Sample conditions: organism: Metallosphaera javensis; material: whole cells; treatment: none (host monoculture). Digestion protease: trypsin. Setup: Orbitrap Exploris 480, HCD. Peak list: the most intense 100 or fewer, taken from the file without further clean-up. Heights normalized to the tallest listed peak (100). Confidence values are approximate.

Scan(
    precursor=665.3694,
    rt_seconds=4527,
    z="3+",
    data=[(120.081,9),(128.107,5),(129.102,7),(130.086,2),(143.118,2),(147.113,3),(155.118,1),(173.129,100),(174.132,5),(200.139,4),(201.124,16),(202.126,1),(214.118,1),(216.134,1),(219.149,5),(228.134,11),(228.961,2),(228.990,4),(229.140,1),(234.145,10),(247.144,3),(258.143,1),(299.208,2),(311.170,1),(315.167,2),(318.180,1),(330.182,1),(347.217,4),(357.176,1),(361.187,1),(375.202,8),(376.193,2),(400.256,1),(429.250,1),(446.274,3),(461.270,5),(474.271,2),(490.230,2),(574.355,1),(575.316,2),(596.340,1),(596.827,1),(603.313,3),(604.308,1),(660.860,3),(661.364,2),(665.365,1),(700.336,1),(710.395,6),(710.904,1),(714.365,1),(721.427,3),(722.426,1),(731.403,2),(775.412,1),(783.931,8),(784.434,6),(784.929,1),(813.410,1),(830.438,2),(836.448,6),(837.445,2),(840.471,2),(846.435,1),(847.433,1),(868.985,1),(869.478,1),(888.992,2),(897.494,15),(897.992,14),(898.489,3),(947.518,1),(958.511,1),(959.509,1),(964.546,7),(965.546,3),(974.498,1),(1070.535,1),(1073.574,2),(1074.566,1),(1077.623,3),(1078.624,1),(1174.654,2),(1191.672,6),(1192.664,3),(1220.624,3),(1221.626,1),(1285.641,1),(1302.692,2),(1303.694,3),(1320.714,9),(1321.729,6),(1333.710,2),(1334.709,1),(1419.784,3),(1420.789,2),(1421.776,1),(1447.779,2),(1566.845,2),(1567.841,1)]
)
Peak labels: 147.113 [y1], 234.145 [y2], 461.270 [y4], 574.355 [y5], 721.427 [y6], 836.448 [y7], 964.546 [y8], 1077.623 [y9], 1191.672 [y10], 596.340 [y10²⁺], 1320.714 [y11], 660.860 [y11²⁺], 1419.784 [y12], 710.395 [y12²⁺], 1566.845 [y13], 783.931 [y13²⁺], 840.471 [y14²⁺], 868.985 [y15²⁺], 897.494 [y16²⁺], 201.124 [b2], 258.143 [b3], 315.167 [b4], 575.316 [b6], 129.102 [y1-H2O], 130.086 [y1-NH3], 216.134 [y2-H2O], 947.518 [y8-NH3], 1174.654 [y10-NH3], 1302.692 [y11-H2O], 1303.694 [y11-NH3], 775.412 [y13-NH3²⁺], 173.129 [a2], 665.365 [p³⁺], 200.139 [NL-CO internal], 214.118 [VGG internal], 219.149 [FV-CO internal], 228.134 [NL internal], 247.144 [FV internal], 318.180 [GIF internal], 357.176 [ENL internal], 375.202 [FLN internal], 490.230 [FVEN internal], 120.081 [Imm-F], 174.132 [a2 M+1], 202.126 [b2 M+1], 229.140 [NL internal M+1], 661.364 [y11²⁺ M+1], 722.426 [y6 M+1], 784.434 [y13²⁺ M+1], 784.929 [y13²⁺ M+2], 837.445 [y7 M+1], 897.992 [y16²⁺ M+1], 898.489 [y16²⁺ M+2], 965.546 [y8 M+1], 1078.624 [y9 M+1], 1420.789 [y12 M+1], 1567.841 [y13 M+1]
Sequences that fit:
- TVGGIFVENLKDFLNLSK (confidence 99%)
Chemical formula: C92H148N22O27 | Theoretical neutral mass: 1993.0884 Da | Matched intensity: 81% | Observed mass: 1993.086 Da | Residues the ladder does not order: T1-V2, N15-L16